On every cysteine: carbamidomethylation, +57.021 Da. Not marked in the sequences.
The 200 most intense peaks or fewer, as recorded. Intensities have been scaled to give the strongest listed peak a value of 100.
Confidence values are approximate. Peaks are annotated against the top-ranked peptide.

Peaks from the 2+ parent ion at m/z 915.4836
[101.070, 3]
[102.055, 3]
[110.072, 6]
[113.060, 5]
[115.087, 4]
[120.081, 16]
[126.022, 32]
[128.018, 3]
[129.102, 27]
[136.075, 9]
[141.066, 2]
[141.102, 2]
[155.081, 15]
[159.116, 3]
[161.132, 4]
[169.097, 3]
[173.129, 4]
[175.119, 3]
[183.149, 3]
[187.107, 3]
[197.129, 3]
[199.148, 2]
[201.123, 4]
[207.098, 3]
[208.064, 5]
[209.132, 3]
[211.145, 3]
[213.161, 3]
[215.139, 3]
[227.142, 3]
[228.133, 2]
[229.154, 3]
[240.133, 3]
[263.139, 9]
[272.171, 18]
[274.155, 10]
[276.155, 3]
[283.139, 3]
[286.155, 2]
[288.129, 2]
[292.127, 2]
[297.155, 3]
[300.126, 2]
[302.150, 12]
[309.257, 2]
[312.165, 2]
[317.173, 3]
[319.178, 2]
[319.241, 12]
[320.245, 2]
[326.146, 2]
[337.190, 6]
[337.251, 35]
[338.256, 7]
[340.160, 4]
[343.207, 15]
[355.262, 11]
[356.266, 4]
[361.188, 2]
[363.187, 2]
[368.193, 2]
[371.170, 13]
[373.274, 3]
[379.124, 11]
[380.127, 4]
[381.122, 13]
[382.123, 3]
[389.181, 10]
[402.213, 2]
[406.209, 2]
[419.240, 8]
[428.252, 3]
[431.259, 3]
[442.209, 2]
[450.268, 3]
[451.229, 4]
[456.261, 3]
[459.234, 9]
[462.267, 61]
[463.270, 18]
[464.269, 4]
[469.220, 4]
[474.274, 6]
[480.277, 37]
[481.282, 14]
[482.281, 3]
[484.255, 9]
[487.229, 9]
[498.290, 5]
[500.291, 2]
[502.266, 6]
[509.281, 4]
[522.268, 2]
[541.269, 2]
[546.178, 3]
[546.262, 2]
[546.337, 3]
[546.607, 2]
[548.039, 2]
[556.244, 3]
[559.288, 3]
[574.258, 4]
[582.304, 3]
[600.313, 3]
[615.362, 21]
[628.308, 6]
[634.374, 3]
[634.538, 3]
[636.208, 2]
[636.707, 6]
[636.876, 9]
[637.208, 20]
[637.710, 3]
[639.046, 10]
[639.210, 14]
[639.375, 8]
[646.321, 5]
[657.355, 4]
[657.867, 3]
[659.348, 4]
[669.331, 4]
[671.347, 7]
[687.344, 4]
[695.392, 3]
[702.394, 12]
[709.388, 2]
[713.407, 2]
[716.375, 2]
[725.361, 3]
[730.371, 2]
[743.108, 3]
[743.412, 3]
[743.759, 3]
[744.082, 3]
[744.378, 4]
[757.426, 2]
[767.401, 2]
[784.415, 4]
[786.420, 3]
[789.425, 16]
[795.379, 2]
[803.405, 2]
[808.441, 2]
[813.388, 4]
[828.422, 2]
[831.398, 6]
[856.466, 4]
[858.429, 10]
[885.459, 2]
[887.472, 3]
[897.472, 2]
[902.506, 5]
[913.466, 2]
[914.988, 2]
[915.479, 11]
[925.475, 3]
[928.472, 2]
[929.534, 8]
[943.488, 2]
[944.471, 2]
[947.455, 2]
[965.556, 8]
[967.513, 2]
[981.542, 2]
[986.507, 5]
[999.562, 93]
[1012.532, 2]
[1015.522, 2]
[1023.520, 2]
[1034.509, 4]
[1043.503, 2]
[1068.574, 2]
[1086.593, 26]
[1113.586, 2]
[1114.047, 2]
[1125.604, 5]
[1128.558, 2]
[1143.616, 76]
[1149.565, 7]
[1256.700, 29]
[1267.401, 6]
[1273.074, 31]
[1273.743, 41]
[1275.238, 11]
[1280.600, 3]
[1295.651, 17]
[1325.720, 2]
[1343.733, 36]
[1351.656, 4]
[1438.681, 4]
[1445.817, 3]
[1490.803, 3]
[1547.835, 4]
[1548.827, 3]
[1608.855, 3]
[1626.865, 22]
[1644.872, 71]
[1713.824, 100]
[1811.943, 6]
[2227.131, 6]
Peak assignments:
mz,ion
175.119,y1
272.171,y2
419.240,y3
615.362,y5
702.394,y6
789.425,y7
902.506,y8
999.562,y9
500.291,y9++
1086.593,y10
1143.616,y11
1256.700,y12
1343.733,y13
1490.803,y14
1547.835,y15
1644.872,y16
283.139,b4
340.160,b5
487.229,b6
574.258,b7
687.344,b8
831.398,b10
1128.558,b13
402.213,y3-NH3
981.542,y9-H2O
1068.574,y10-H2O
1125.604,y11-H2O
1325.720,y13-H2O
1626.865,y16-H2O
469.220,b6-H2O
556.244,b7-H2O
669.331,b8-H2O
813.388,b10-H2O
1023.520,b12-H2O
312.165,a5
459.234,a6
546.262,a7
659.348,a8
803.405,a10
915.479,p++
292.127,int(GFS)
302.150,int(PGF)
389.181,int(PGFS)
502.266,int(PGFSL)
559.288,int(PGFSLG)
120.081,immonium F
1548.827,y15 isotope
Match: GGAPGFSLGSPLSSPVFPR [99%]
Modified residues: none
Chemical formula: C84H128N22O24
Calculated monoisotopic mass: 1828.9472 Da
Mass error: +3.0 ppm
Intensity explained: 37%
Bonds covered: 15 of 18
Protein match: Desmin (Des, P31001)
Protein positions: 19-37
Protein's organism: Mus musculus
Observed mass: 1828.953 Da
Order not shown by the fragments: G1-A3, P15-V16

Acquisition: Species: Mus musculus. No protease digestion was performed before the peptides were measured. Instrument of acquisition: Q Exactive.